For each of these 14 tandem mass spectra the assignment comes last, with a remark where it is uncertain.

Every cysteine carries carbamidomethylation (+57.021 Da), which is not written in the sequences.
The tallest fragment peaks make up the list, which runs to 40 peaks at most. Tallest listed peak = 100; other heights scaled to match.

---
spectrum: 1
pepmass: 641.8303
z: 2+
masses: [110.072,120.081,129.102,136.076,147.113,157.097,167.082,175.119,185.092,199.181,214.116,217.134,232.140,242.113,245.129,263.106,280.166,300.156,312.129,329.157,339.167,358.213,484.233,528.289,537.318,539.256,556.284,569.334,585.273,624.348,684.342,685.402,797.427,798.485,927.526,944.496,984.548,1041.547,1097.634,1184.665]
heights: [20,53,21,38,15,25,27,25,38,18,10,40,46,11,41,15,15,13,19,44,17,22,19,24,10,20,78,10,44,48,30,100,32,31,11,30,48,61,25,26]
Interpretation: [+27.9949]-NVPFLVTHDGR
P(correct): 85%
Other contenders: another sequence or form (prob. 15%)
Chemical formula: C57H87N17O17 | Theoretical neutral mass: 1281.6466 Da
Fragment ions:
- y1, 175.119
- y2, 232.140
- y5, 585.273
- y6, 684.342
- y7, 797.427
- y8, 944.496
- y9, 1041.547
- b2, 242.113
- b3, 339.167
- y3-H2O, 329.157
- a2, 214.116
- int PFL, 358.213
- imm H, 110.072
- imm F, 120.081

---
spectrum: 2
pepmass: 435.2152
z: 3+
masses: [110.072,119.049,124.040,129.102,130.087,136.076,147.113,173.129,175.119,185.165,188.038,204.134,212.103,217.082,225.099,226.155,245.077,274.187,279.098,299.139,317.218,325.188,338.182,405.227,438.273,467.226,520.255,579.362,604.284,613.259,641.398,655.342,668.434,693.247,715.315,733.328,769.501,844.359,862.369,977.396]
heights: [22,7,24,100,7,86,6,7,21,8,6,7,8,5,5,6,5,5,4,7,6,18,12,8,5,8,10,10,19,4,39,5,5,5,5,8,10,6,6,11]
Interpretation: KPTVNDEDMVR
P(correct): 90%
Chemical formula: C53H90N16O20S | Theoretical neutral mass: 1302.6238 Da
Fragment ions:
- y1, 175.119
- y2, 274.187
- y3, 405.227
- y4, 520.255
- b2, 226.155
- b6, 655.342

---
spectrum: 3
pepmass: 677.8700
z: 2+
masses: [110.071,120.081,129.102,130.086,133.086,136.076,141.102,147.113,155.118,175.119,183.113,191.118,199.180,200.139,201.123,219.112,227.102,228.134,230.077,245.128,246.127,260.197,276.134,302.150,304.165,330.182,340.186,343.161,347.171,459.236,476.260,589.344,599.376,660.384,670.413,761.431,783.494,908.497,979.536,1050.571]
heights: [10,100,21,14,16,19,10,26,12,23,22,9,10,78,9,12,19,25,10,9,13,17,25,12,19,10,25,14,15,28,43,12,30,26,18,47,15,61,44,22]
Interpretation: VGFAAFTALPGFR with an M+1 precursor
P(correct): 99%
Chemical formula: C66H96N16O15 | Theoretical neutral mass: 1352.7241 Da
Fragment ions:
- y1, 175.119
- y4, 476.260
- y5, 589.344
- y6, 660.384
- y7, 761.431
- y8, 908.497
- y9, 979.536
- y10, 1050.571
- b3, 304.165
- y4-NH3, 459.236
- a2, 129.102
- int FA-CO, 191.118
- int FA, 219.112
- int GFA, 276.134
- int PGF, 302.150
- int GFAA, 347.171
- imm F, 120.081

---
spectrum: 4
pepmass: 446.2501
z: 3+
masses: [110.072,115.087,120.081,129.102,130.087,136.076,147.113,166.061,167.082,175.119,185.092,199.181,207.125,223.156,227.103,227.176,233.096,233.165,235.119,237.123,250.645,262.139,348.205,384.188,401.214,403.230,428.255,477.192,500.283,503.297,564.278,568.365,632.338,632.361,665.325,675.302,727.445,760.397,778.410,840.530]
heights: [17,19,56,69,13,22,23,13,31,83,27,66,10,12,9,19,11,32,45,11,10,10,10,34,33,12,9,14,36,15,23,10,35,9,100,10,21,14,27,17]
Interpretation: EMPHIVKPLDR with an M+2 precursor
P(correct): 99%
Chemical formula: C59H99N17O16S | Theoretical neutral mass: 1333.7176 Da
Fragment ions:
- y1, 175.119
- y3, 403.230
- y4, 500.283
- y4++, 250.645
- y6, 727.445
- y7, 840.530
- b4-H2O, 477.192
- a2, 233.096
- int PHI, 348.205
- imm H, 110.072

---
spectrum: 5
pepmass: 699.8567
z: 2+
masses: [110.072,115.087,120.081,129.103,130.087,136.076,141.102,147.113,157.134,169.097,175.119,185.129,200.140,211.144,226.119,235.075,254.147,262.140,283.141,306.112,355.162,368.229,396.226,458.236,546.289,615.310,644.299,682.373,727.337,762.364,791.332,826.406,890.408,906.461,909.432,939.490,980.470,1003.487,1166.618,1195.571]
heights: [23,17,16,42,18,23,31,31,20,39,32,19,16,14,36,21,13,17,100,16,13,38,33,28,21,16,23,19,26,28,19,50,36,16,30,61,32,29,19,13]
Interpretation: PANILVM[+15.9949]GEGPER
P(correct): 99%
Chemical formula: C59H99N17O20S | Theoretical neutral mass: 1397.6973 Da
Fragment ions:
- y1, 175.119
- y4, 458.236
- y6, 644.299
- y7, 791.332
- y8, 890.408
- y9, 1003.487
- b2, 169.097
- b3, 283.141
- b4, 396.226
- y7-CH4SO, 727.337
- y8-CH4SO, 826.406
- y9-CH4SO, 939.490
- y11-CH4SO, 1166.618
- a2, 141.102
- a4, 368.229

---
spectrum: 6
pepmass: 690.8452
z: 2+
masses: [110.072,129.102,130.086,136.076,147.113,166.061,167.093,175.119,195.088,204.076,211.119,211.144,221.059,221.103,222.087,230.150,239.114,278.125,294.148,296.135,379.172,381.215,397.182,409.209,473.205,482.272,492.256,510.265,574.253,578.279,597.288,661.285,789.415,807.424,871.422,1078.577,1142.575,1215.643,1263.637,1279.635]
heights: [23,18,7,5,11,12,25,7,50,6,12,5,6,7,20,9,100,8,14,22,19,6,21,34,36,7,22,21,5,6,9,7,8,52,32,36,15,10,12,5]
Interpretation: THGTIPLSTYM[+31.9898]K
P(correct): 90%
Chemical formula: C60H97N15O20S | Theoretical neutral mass: 1379.6755 Da
Fragment ions:
- y1, 147.113
- y3, 473.205
- y4, 574.253
- y5, 661.285
- y7, 871.422
- y10, 1142.575
- y11, 1279.635
- b2, 239.114
- b3, 296.135
- b4, 397.182
- b5, 510.265
- y1-H2O, 129.102
- y1-NH3, 130.086
- b2-H2O, 221.103
- b3-H2O, 278.125
- b4-H2O, 379.172
- b5-H2O, 492.256
- a2, 211.119
- a5, 482.272
- int HG-CO, 167.093
- int HG, 195.088
- int IP, 211.144
- imm H, 110.072
- imm Y, 136.076

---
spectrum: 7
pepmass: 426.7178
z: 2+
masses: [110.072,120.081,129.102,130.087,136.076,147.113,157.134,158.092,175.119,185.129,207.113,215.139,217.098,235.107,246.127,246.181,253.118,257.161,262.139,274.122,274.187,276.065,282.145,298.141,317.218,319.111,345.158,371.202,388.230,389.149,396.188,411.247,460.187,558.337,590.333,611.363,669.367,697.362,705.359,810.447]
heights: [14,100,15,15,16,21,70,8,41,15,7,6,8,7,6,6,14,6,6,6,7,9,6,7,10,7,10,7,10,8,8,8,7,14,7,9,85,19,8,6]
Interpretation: FDCIAVK
P(correct): 65%
Other contenders: FCDLAVK (prob. 20%); another sequence or form (prob. 15%)
Fragment ions (first sequence):
- y1, 147.113
- y2, 246.181
- y3, 317.218
- y5, 590.333
- y6, 705.359
- y1-H2O, 129.102
- y1-NH3, 130.087
- a2, 235.107
- int CIA, 345.158
- int DCI, 389.149
- int DCIA, 460.187
- imm F, 120.081

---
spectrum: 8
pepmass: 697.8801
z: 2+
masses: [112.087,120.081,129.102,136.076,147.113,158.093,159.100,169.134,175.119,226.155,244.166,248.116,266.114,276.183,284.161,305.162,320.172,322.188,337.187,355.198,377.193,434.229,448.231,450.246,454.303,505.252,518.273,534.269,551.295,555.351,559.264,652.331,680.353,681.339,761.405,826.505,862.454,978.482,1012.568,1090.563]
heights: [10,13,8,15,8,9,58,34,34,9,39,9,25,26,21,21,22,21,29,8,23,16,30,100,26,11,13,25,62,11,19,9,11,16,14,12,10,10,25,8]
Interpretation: EGPVN[+0.9840]ATAVTPLPK
P(correct): 90%
Chemical formula: C62H103N15O21 | Theoretical neutral mass: 1393.7453 Da
Fragment ions:
- y1, 147.113
- y2, 244.166
- y4, 454.303
- y5, 555.351
- y8, 826.505
- y10, 1012.568
- y1-H2O, 129.102
- y2-H2O, 226.155
- b3-H2O, 266.114

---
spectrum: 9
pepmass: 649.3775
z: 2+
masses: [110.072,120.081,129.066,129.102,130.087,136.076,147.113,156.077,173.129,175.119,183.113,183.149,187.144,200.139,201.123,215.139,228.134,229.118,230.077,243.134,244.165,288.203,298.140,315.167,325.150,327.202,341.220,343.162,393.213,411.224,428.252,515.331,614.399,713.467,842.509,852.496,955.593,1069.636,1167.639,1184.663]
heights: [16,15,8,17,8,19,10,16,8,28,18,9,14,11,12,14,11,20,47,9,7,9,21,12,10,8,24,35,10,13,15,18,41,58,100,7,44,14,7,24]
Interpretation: LN[+0.9840]NIEVVQVLR
P(correct): 98%
Chemical formula: C57H100N16O18 | Theoretical neutral mass: 1296.7402 Da
Fragment ions:
- y1, 175.119
- y2, 288.203
- y4, 515.331
- y5, 614.399
- y6, 713.467
- y7, 842.509
- y8, 955.593
- y9, 1069.636
- y10, 1184.663
- b2, 229.118
- b3, 343.162
- y10-NH3, 1167.639
- b3-H2O, 325.150
- a2, 201.123
- a3, 315.167
- int NI-CO, 200.139
- int IE-CO, 215.139
- int NI, 228.134
- int N[+0.9840]N, 230.077
- int IE, 243.134
- int VVQ, 327.202
- int QVL, 341.220

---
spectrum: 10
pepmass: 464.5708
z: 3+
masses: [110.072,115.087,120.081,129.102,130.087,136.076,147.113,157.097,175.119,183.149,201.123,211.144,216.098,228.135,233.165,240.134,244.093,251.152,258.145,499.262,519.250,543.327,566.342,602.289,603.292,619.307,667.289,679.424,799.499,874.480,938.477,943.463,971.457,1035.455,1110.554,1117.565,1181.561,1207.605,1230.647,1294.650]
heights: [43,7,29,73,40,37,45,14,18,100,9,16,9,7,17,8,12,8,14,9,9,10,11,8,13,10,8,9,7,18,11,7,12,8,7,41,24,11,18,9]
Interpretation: PINEVRPM[+15.9949]YEK
P(correct): 75%
Other contenders: another sequence or form (prob. 25%)
Fragment ions:
- y1, 147.113
- y7, 938.477
- y9, 1181.561
- y10, 1294.650
- b2, 211.144
- y1-H2O, 129.102
- y1-NH3, 130.087
- y2-H2O, 258.145
- y5-CH4SO, 619.307
- y7-CH4SO, 874.480
- y9-CH4SO, 1117.565
- y10-CH4SO, 1230.647
- a2, 183.149
- int NEVR, 499.262
- imm Y, 136.076

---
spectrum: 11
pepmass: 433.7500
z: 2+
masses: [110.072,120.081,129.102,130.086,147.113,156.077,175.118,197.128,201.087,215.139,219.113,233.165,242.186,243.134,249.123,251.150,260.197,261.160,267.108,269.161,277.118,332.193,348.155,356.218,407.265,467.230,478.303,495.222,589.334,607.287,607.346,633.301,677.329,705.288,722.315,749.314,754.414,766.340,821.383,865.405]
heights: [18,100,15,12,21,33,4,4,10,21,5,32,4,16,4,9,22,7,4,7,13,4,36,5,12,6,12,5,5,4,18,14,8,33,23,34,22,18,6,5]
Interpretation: LELELLH
P(correct): 25%
Other contenders: LEIELLH (prob. 25%); another sequence or form (prob. 50%)
Fragment ions (first sequence):
- y1, 156.077
- y2, 269.161
- b2, 243.134
- b3, 356.218
- y2-H2O, 251.150
- a2, 215.139
- imm H, 110.072

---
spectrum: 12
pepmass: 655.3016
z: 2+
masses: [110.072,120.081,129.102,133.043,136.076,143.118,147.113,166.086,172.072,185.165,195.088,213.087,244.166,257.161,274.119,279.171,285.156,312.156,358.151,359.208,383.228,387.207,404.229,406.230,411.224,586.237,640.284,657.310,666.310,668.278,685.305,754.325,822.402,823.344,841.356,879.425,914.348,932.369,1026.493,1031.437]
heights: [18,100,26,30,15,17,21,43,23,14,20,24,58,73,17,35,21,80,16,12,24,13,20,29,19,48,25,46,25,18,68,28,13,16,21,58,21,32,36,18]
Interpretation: GHYNNVSCVLF
P(correct): 99%
Chemical formula: C58H84N16O17S | Theoretical neutral mass: 1308.5921 Da
Fragment ions:
- y1, 166.086
- y2, 279.171
- b2, 195.088
- b3, 358.151
- b5, 586.237
- b6, 685.305
- b8, 932.369
- b9, 1031.437
- b6-NH3, 668.278
- b7-H2O, 754.325
- a6, 657.310
- imm H, 110.072
- imm F, 120.081
- imm C(cam), 133.043
- imm Y, 136.076

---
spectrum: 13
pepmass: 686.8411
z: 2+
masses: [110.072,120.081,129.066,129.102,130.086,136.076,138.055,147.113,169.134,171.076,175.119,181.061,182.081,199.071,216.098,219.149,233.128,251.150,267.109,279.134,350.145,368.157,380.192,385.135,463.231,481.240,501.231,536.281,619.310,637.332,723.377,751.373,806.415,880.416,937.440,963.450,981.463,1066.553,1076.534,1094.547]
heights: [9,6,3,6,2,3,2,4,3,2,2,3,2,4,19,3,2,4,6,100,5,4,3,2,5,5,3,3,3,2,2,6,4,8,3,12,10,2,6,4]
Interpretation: TNEGVIHETLPY
P(correct): 99%
Chemical formula: C61H93N15O21 | Theoretical neutral mass: 1371.6670 Da
Fragment ions:
- y1, 182.081
- y2, 279.134
- b2, 216.098
- b5, 501.231
- b7, 751.373
- b8, 880.416
- b9, 981.463
- b10, 1094.547
- b2-NH3, 199.071
- b4-NH3, 385.135
- b9-H2O, 963.450
- b10-H2O, 1076.534
- a7, 723.377
- a10, 1066.553
- int IH, 251.150
- int HE, 267.109
- int HET-H2O, 350.145
- int HET, 368.157
- int IHE, 380.192
- int IHET, 481.240
- imm H, 110.072
- imm Y, 136.076

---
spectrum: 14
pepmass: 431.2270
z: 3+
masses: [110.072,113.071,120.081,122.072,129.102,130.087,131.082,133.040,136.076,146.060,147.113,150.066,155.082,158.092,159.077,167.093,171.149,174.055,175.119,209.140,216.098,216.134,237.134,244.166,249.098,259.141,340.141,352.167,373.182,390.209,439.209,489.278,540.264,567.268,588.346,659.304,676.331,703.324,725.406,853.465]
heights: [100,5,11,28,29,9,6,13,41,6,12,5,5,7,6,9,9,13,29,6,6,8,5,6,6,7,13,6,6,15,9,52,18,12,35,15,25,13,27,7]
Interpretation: HW[+15.9949]VQHVVNTR
P(correct): 70%
Other contenders: H[+15.9949]WVQHVVNTR (prob. 5%); another sequence or form (prob. 25%)
Fragment ions (first sequence):
- y1, 175.119
- y3, 390.209
- y4, 489.278
- y5, 588.346
- y6, 725.406
- y7, 853.465
- b2, 340.141
- b3, 439.209
- b4, 567.268
- y1-NH3, 158.092
- y2-NH3, 259.141
- y3-NH3, 373.182
- int HV-CO, 209.140
- int NT, 216.098
- int HV, 237.134
- imm H, 110.072

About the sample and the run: The study covers Spodoptera frugiperda and Trichoplusia ni. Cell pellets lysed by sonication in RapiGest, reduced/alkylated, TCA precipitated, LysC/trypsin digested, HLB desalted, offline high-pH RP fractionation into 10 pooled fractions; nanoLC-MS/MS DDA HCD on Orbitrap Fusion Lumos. Digestion of the proteins employed trypsin. Where isotope peaks gave a fragment's charge, it was converted to its singly charged m/z.